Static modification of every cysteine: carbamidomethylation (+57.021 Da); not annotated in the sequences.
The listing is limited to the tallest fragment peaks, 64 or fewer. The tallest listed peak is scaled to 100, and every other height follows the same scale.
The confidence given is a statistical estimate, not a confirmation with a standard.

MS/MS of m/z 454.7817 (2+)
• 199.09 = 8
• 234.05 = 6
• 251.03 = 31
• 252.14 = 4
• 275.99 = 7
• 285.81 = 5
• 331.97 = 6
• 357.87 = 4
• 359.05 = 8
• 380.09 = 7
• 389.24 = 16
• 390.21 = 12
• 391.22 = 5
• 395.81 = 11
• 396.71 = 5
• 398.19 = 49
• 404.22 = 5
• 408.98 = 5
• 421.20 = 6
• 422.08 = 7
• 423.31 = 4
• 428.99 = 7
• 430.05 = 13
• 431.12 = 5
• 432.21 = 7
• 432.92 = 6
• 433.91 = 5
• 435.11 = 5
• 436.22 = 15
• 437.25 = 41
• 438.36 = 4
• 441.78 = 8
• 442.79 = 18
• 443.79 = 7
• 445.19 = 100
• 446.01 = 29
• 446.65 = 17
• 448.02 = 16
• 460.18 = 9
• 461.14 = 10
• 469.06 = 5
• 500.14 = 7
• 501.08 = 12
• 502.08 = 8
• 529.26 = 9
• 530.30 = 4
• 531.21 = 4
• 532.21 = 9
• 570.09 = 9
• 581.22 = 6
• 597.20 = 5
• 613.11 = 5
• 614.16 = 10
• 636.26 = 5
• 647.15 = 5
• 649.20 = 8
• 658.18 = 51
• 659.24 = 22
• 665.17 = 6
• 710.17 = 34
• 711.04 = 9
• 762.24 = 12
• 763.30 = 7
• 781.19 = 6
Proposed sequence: LHEGIVIK (99%)
PTMs: none; Molecular formula: C42H73N11O11; Monoisotopic mass: 907.5491 Da; Intensity explained: 33%; Protein's organism: Ceratopteris richardii; Order not fixed by the main ion series: none
Marked peaks: 251.03 [b(2)+], 359.05 [y(3)+], 380.09 [b(3)+], 398.19 [y(7)++], 437.25 [b(4)+], 438.36 [b(4)+ M+1], 529.26 [y(5)+], 532.21 [b(5)-H2O+], 649.20 [b(6)+], 658.18 [y(6)+], 659.24 [y(6)+ M+1], 762.24 [b(7)+], 763.30 [b(7)+ M+1]

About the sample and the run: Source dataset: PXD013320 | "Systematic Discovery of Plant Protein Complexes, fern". Sample organism: Ceratopteris richardii. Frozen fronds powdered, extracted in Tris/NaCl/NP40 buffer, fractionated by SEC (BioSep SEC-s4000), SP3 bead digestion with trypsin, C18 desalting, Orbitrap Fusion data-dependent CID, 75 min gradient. Recorded for this sample: run type: fraction series; material: frond extract; extract: native extract, size exclusion chromatography. The protease used was trypsin. Instrument | Orbitrap Fusion. The fragment scans are low resolution (about ±0.5 m/z).